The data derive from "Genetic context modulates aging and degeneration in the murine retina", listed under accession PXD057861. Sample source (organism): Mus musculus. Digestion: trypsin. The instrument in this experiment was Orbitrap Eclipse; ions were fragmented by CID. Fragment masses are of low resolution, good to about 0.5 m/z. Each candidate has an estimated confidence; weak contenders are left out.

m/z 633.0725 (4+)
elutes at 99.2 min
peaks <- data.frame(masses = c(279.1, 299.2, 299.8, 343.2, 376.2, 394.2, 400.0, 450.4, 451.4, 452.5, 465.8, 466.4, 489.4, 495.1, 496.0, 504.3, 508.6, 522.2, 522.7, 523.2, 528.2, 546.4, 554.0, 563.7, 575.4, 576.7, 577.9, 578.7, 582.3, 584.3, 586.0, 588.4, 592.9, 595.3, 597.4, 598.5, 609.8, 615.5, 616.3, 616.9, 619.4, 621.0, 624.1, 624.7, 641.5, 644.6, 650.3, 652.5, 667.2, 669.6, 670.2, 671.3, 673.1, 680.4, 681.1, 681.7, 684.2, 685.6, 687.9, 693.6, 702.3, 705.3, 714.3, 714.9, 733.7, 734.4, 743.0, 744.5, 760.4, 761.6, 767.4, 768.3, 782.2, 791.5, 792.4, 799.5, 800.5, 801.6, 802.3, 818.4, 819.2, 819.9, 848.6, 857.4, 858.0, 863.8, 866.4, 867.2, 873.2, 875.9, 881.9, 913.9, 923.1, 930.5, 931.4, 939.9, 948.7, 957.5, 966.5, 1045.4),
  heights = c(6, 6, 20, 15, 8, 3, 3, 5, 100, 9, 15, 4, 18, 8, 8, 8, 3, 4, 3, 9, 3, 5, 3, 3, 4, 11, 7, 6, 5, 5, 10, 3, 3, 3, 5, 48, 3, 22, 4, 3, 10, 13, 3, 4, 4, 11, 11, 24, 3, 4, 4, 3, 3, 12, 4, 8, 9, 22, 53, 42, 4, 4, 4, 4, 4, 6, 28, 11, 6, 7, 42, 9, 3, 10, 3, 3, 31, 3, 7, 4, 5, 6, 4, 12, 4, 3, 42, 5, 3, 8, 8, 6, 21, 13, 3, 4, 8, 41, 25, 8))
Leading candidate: (tmtpro)-ALYDYDGQEQDELSFK(tmtpro) (prob. 99%)
Molecular formula: C101[13C]14H171N21[15N]4O38
Monoisotopic mass: 2528.2568 Da
Error: +1.6 ppm
Share of listed intensity explained: 53%
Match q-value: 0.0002
Protein match: Protein kinase C and casein kinase substrate in neurons protein 1 (Pacsin1, Q61644)
Measured neutral mass: 2528.261 Da
Order taken from the database: G7-Q8, D11-E12
Identified fragments:
* 451.4 = y1
* 598.5 = y2
* 767.4 = b4
* 866.4 = b12++
* 957.5 = b14-H2O++
* 800.5 = y11++
* 743.0 = y10++
* 966.5 = b14++
* 652.5 = b3
* 685.6 = y3
* 923.1 = b13++
* 299.8 = y2++
* 489.4 = b2
* 343.2 = y3++
* 930.5 = b5 or y13-H2O++
* 680.4 = b9++
* 744.5 = b10++
* 650.3 = y8++
* 791.5 = y11-H2O++
* 586.0 = y7++
* 768.3 = b4 iso1
* 452.5 = y1 iso1
* 376.2 = b1